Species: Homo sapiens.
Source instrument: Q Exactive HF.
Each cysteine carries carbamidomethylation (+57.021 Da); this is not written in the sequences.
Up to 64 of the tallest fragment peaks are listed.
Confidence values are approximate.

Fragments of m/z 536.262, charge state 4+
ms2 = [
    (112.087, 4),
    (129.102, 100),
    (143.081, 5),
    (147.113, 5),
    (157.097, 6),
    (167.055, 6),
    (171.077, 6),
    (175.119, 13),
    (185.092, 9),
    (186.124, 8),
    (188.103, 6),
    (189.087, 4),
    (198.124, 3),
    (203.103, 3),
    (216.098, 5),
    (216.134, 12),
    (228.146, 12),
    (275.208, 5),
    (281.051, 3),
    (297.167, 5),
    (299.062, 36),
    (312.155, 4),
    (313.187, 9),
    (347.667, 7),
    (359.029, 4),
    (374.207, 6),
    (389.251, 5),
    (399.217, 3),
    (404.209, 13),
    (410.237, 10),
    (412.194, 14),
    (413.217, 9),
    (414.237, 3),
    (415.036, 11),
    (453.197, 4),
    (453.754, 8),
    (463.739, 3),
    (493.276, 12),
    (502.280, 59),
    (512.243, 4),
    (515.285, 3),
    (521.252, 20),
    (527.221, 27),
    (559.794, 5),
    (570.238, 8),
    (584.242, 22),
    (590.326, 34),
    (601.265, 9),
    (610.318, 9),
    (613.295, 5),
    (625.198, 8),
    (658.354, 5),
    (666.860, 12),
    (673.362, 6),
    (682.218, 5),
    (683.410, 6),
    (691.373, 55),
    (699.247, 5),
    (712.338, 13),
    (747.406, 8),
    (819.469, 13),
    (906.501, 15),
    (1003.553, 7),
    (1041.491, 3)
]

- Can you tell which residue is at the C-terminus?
  Arginine [R].

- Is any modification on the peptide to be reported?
  Yes. Reportable: phosphorylation on S3.

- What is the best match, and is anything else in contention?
  RAS(ph)DDGKLTDPSKTSNTIR (prob. 0.99)

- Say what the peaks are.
  * 175.119 = y1
* 389.251 = y3
* 590.326 = y5
* 691.373 = y6
* 819.469 = y7
* 410.237 = y7(2+)
* 906.501 = y8
* 453.754 = y8(2+)
* 1003.553 = y9
* 502.280 = y9(2+)
* 559.794 = y10(2+)
* 610.318 = y11(2+)
* 666.860 = y12(2+)
* 228.146 = b2
* 625.198 = b5
* 682.218 = b6
* 570.238 = b10(2+)
* 186.124 = y3-H2O(2+)
* 673.362 = y6-H2O
* 493.276 = y9-H2O(2+)
* 297.167 = b3-H3PO4
* 412.194 = b4-H3PO4
* 527.221 = b5-H3PO4
* 584.242 = b6-H3PO4
* 712.338 = b7-H3PO4
* 413.217 = b8-H3PO4(2+)
* 453.197 = b8-H2O(2+)
* 463.739 = b9-H3PO4(2+)
* 1041.491 = b10-H3PO4
* 521.252 = b10-H3PO4(2+)
* 613.295 = b12-H3PO4(2+)
* 157.097 = internal-PS-CO
* 171.077 = internal-TS-H2O
* 185.092 = internal-PS
* 188.103 = internal-NT-CO
* 189.087 = internal-TS
* 198.124 = internal-SK-H2O
* 216.098 = internal-NT
* 216.134 = internal-SK
* 313.187 = internal-PSK
* 404.209 = internal-SKTS
* 414.237 = internal-DGKL
* 112.087 = imm. R-NH3

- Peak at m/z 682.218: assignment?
  The annotation at m/z 682.218 is b6, which stands for the first 6 residues (RASDDG), charge 1+.

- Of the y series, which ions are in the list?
  y1, y3, y5, y6, y7, y8, y9, y10, y11 and y12.